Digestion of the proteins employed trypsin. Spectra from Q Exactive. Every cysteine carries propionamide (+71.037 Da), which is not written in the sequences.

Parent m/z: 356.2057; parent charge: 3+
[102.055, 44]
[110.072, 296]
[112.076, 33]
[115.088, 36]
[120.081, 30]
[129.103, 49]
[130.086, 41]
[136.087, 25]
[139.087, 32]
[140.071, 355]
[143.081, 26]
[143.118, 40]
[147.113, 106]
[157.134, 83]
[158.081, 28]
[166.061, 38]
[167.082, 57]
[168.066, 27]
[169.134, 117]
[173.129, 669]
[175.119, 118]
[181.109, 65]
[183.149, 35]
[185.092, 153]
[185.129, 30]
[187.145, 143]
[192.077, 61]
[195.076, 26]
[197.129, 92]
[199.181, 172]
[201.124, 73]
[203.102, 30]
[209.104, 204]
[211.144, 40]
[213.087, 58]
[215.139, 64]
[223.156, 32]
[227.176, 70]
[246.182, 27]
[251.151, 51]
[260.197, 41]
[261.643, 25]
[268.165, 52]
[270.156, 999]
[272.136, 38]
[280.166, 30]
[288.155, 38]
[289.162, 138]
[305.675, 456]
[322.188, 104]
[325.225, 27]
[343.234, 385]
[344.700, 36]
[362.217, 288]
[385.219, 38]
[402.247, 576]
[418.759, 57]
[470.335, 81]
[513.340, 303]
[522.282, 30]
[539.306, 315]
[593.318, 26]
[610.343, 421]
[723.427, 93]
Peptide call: ETLLAHLNR
Match confidence: confident
Elemental formula: C46H79N15O14; Intensity explained: 62%; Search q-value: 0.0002; Neutral mass: 1065.595 Da; Order taken from the database: E1-T2
Annotated peaks:
* 102.055 = a1
* 110.072 = imm. H
* 157.134 = int LA-CO
* 175.119 = y1
* 181.109 = int AH-CO
* 185.129 = int LA
* 187.145 = int TL-CO
* 197.129 = int TL-H2O
* 199.181 = int LL-CO
* 203.102 = a2
* 209.104 = int AH
* 213.087 = b2-H2O
* 215.139 = int TL
* 223.156 = int HL-CO
* 227.176 = int LL
* 251.151 = int HL
* 261.643 = y4-NH3²⁺
* 270.156 = y4²⁺
* 272.136 = y2-NH3
* 289.162 = y2
* 305.675 = y5²⁺
* 322.188 = int LAH
* 362.217 = y6²⁺
* 385.219 = y3-NH3
* 402.247 = y3
* 418.759 = y7²⁺
* 522.282 = y4-NH3
* 539.306 = y4
* 593.318 = y5-NH3
* 610.343 = y5
* 723.427 = y6